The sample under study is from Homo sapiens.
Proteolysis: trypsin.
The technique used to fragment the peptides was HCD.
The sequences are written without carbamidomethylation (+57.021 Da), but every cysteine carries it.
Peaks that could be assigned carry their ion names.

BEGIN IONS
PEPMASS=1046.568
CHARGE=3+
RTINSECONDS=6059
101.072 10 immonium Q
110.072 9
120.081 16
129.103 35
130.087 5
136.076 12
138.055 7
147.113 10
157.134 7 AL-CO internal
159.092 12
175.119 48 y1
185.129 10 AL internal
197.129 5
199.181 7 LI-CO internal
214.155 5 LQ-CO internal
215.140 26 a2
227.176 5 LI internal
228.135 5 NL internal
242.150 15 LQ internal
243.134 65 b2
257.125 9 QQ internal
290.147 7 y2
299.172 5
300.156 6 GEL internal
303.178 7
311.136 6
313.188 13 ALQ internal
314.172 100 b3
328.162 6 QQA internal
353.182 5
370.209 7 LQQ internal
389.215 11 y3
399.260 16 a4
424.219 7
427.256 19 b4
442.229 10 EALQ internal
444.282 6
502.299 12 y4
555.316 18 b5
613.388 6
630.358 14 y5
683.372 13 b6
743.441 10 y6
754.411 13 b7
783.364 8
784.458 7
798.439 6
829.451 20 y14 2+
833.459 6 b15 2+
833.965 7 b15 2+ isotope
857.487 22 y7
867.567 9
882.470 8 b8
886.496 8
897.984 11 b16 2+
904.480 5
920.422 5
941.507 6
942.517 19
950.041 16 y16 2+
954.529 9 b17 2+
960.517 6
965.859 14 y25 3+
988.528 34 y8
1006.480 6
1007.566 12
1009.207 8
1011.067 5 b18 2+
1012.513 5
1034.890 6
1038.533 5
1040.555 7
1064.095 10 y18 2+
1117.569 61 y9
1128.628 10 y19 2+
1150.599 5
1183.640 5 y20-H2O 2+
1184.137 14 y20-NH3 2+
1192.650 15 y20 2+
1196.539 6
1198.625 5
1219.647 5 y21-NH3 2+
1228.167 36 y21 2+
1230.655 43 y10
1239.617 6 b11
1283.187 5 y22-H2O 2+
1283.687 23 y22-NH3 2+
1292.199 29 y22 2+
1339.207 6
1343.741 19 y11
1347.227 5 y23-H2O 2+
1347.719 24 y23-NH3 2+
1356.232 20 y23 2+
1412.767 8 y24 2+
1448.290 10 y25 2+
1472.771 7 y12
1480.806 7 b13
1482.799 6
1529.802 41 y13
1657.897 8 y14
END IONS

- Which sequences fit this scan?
  LEALQQAQEIDKLKGELIEMNLQIVDR
Assignment confidence: confident, 99%
Not ruled out: -